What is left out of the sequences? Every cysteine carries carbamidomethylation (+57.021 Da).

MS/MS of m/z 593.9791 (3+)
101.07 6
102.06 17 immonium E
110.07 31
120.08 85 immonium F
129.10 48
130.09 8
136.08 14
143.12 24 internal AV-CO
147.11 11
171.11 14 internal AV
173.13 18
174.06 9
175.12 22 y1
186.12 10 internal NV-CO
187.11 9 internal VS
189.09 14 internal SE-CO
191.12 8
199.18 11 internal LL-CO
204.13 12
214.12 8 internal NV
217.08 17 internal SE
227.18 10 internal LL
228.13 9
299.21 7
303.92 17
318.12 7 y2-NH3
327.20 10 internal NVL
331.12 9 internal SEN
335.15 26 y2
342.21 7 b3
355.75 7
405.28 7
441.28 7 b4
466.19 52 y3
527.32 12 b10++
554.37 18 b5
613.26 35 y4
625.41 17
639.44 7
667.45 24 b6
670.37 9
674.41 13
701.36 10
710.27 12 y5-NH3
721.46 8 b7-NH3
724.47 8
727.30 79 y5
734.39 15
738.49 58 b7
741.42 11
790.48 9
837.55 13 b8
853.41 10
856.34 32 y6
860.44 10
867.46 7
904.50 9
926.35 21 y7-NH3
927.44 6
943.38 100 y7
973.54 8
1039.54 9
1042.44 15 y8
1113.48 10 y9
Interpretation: VKNVLLAVSENFMCR - 98%
Modified residues: only the fixed ones
Theoretical neutral mass: 1778.9171 Da
Error: -0.9 ppm
Observed mass: 1778.915 Da
Order not shown by the fragments: V1-N3

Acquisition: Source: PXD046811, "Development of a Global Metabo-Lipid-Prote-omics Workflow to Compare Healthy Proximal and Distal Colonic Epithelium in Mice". Taxonomy: Mus musculus. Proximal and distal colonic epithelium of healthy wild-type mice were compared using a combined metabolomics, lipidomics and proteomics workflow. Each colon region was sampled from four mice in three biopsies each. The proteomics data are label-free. Experimental condition: genotype: wild type; health: healthy. The sample was digested using trypsin. Recorded with HCD fragmentation (instrument: Q Exactive HF-X).